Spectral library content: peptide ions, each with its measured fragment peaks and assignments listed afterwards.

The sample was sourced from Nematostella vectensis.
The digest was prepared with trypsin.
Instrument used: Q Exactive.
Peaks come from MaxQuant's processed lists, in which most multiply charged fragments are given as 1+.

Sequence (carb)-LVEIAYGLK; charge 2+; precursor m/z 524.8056
84.045	3	E-H2O immonium
84.081	5	K-NH3 immonium
85.011	1	?
85.102	2	?
86.097	74	L/I immonium
87.045	2	?
89.060	10	?
89.265	1	?
92.017	2	?
102.056	2	E immonium
104.107	5	?
108.045	2	?
115.087	8	?
120.081	9	?
129.055	2	?
129.102	47	a1
130.086	2	y1-NH3
133.086	7	?
136.076	7	Y immonium
143.081	14	?
147.113	7	y1
157.097	42	b1
166.105	1	?
169.133	2	?
175.118	5	?
176.020	2	?
177.113	1	?
178.053	2	?
184.073	5	?
185.165	23	?
187.086	2	?
197.128	2	?
199.144	7	?
201.124	3	internal VE-CO
213.160	10	?
228.172	4	a2
229.118	7	internal VE
251.103	10	?
253.601	2	?
256.165	68	b2
270.182	2	?
279.097	2	?
312.227	7	?
313.179	14	?
317.182	2	?
317.218	8	y3
327.239	4	?
342.200	2	internal VEI
355.233	100	?
377.222	1	?
385.207	6	b3
454.300	12	?
470.258	1	?
475.782	1	?
480.281	8	y4
551.319	10	y5
664.402	11	y6
675.513	1	?
780.556	2	?
793.443	27	y7
830.921	1	?
857.723	1	?
892.509	9	y8
907.486	2	?
ID confidence: 90%

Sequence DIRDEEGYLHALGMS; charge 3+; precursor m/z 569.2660
120.081	15	?
129.066	2	?
129.102	12	?
130.065	2	?
130.086	2	?
136.076	36	Y immonium
143.118	2	?
147.113	4	?
157.134	13	internal AL-CO
159.092	8	?
169.134	10	?
172.072	7	?
173.128	4	?
175.119	2	?
185.092	2	?
185.128	6	internal AL
185.165	3	?
187.145	6	?
197.129	7	?
199.181	25	?
201.123	16	a2
209.103	2	internal HA
215.139	5	?
219.078	4	y2-H2O
227.175	15	?
228.134	9	?
229.119	11	b2
229.155	21	?
232.141	3	?
251.103	6	?
254.150	2	?
294.181	4	?
298.212	2	?
304.161	2	?
311.134	5	?
313.223	7	?
322.187	2	internal LHA
392.171	7	?
464.220	2	?
578.247	6	?
592.271	2	?
600.780	11	?
677.834	4	?
692.326	6	?
714.450	9	?
749.314	15	?
815.353	5	b7
839.400	5	?
910.419	11	?
910.574	15	?
911.439	9	?
952.501	5	?
953.502	5	?
978.417	9	b8
1063.510	8	a9
1091.500	43	b9
1113.531	7	?
1184.570	12	?
1228.558	100	b10
1271.599	4	a11
1299.595	70	b11
1384.682	4	a12
1412.679	20	b12
1469.701	73	b13
ID confidence: 95%